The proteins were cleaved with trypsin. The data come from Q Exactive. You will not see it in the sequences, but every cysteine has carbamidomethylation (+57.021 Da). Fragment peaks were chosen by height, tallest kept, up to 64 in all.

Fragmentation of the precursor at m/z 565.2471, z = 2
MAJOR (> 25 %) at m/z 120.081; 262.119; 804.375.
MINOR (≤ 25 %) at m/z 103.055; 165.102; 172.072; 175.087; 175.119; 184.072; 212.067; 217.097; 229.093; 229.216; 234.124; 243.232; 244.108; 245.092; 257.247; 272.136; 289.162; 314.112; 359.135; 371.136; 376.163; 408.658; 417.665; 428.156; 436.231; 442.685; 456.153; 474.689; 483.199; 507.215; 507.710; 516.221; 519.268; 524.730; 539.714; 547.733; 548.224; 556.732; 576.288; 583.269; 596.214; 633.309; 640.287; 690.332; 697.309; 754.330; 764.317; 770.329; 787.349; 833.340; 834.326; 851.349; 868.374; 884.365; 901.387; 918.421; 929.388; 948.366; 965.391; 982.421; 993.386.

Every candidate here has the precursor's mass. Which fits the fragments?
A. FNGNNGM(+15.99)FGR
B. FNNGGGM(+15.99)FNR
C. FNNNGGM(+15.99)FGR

B = FNNGGGM(+15.99)FNR.

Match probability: 0.99
Peak identities: {"immonium F": 120.08, "internal NG": 172.07, "y(1)": 175.12, "internal NN": 229.09, "a(2)": 234.12, "b(2)-H2O": 244.11, "b(2)-NH3": 245.09, "b(2)": 262.12, "y(2)-NH3": 272.14, "y(2)": 289.16, "b(3)-NH3": 359.14, "b(3)": 376.16, "y(3)": 436.23, "y(9)-NH3++": 483.20, "y(4)-CH4SO": 519.27, "precursor-NH3++": 556.73, "y(5)-CH4SO": 576.29, "y(4)": 583.27, "y(6)-CH4SO": 633.31, "y(5)": 640.29, "y(7)-CH4SO": 690.33, "y(6)": 697.31, "y(7)": 754.33, "y(8)-CH4SO": 804.38, "y(8)-NH3": 851.35, "y(8)": 868.37, "y(9)-CH4SO": 918.42, "y(9)-NH3": 965.39, "y(9)": 982.42}